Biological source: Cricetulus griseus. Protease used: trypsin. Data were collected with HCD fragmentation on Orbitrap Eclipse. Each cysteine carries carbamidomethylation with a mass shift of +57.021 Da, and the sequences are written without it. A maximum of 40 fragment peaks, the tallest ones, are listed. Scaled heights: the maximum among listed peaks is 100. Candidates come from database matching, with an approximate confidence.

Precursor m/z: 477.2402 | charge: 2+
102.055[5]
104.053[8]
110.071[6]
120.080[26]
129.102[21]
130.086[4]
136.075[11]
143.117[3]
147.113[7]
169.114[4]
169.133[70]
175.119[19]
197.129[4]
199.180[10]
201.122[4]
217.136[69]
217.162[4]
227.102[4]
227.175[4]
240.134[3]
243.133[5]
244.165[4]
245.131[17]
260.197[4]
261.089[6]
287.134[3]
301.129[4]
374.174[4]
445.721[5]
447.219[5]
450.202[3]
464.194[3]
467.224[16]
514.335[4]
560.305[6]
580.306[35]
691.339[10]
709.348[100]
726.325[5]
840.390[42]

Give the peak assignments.
y1 +R	175.119
y3 +YE	467.224
y4 +L	580.306
y5 +E	709.348
y6 +M	840.390
b2 +LM	245.131
b3 +E	374.174
y2-NH3	287.134
y3-NH3	450.202
y5-H2O	691.339
a2	217.136
EL internal	243.133
ME internal	261.089
immonium E	102.055
immonium M	104.053
immonium Y	136.075

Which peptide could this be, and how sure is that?
  LMELYER [99%]